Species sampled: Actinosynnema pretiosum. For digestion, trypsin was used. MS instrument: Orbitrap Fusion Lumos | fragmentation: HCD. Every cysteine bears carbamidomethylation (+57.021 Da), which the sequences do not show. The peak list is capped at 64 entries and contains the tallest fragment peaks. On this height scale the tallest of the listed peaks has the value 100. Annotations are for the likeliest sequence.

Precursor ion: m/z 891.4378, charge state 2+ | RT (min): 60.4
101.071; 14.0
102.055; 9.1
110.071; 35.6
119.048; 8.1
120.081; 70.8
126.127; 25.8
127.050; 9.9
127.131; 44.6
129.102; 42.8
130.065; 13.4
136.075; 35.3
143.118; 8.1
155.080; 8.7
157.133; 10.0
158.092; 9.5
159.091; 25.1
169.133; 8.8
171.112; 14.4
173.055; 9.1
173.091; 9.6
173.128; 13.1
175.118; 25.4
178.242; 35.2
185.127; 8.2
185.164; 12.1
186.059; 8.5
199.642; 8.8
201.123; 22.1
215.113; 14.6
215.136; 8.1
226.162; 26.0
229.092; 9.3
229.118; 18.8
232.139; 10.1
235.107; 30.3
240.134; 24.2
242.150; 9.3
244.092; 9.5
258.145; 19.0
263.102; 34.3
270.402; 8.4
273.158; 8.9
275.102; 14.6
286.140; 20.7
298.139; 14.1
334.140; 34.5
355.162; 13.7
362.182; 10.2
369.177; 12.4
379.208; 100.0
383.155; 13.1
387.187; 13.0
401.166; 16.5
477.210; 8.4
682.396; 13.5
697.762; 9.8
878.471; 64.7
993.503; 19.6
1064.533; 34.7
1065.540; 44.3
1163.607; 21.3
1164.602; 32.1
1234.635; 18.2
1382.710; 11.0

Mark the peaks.
y(1) (175.118) | y(2) (232.139) | y(3) (379.208) | y(8) (878.471) | y(9) (993.503) | y(10) (1064.533) | y(11) (1163.607) | y(12) (1234.635) | b(2) (173.055) | b(3) (286.140) | b(4) (401.166) | y(1)-NH3 (158.092) | y(2)-NH3 (215.113) | y(3)-NH3 (362.182) | y(4)-NH3 (477.210) | b(4)-H2O (383.155) | a(3) (258.145) | internal-AVA (242.150) | internal-DFA (334.140) | internal-ADLS (387.187) | immonium F (120.081) | y(10) iso1 (1065.540)

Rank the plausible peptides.
- N[Deamidated]GIDFAVADLSLADFGR 0.98

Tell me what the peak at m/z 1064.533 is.
m/z 1064.533 represents y(10), namely the last 10 residues (ADLSLADFGR), charge 1+.